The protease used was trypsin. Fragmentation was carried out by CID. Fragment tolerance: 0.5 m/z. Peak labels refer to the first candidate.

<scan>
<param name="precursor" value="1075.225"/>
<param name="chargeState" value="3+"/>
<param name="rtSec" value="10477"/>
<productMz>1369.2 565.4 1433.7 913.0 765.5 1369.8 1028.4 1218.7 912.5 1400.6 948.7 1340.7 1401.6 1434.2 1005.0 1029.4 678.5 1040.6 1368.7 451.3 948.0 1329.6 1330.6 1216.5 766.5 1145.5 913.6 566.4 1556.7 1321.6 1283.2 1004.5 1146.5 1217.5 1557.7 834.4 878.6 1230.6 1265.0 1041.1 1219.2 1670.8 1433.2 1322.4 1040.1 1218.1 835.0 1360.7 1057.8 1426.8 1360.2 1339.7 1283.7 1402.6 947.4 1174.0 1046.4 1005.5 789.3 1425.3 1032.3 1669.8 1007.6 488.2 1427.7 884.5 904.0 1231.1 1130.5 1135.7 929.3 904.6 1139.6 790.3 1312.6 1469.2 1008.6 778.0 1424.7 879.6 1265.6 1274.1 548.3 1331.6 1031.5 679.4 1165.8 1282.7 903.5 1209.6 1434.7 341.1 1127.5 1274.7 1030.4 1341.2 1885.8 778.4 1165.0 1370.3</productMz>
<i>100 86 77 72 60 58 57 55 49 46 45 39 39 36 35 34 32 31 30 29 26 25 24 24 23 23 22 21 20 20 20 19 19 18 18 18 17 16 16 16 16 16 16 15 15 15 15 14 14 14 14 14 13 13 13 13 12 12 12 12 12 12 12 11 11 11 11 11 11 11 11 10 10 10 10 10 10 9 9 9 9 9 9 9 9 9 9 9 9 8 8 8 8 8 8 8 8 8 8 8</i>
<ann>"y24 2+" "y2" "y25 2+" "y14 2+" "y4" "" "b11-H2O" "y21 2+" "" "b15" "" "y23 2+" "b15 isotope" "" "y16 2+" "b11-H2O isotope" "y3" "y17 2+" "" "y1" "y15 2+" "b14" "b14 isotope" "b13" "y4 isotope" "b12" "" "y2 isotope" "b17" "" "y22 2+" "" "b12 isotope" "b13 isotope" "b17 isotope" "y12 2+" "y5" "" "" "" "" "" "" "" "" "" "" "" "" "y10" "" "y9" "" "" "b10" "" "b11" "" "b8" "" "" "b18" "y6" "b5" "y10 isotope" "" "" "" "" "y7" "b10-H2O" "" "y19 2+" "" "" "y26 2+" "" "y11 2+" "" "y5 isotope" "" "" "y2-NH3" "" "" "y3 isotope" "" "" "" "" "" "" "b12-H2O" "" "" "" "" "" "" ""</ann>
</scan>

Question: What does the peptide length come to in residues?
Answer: 29 residues.

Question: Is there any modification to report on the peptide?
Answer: Yes - acetylation on the N-terminus and a TMTpro tag on K29.

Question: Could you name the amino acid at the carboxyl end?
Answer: Lysine [K].

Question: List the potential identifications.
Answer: [+42.0106]-ASSAEGDEGTVVALAGVLQSGFQELSLNK[+304.2071]
Confidence in the match: very strong